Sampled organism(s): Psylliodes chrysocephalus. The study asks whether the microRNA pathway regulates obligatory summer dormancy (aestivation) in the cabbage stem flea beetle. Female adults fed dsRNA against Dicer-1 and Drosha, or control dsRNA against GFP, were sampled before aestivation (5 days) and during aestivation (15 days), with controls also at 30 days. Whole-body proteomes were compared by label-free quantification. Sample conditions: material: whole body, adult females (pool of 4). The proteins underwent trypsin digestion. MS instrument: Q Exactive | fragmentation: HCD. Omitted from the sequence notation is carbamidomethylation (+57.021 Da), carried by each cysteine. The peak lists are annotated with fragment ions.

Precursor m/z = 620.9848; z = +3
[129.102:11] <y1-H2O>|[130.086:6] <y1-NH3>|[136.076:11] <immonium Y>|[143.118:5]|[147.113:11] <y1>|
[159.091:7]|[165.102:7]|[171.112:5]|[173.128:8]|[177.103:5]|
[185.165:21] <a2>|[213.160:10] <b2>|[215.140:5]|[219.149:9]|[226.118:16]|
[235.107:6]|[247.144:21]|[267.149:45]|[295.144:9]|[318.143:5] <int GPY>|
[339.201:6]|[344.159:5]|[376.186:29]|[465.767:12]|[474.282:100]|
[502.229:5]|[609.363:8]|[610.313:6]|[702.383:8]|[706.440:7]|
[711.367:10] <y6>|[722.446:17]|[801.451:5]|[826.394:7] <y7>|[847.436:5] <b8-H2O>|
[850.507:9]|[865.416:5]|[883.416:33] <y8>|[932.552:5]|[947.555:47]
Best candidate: VLGPYTFSIGDTTNFTK
How sure: probable, 90%
Modified residues: none; Monoisotopic mass: 1859.9305 Da; Mass error: +1.1 ppm; Explained intensity: 23%; Cleavages seen: 5 of 16; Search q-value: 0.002; Source protein: E1 ubiquitin-activating enzyme (PSYICH_LOCUS677, A0A9P0CED6); Observed mass: 1859.933 Da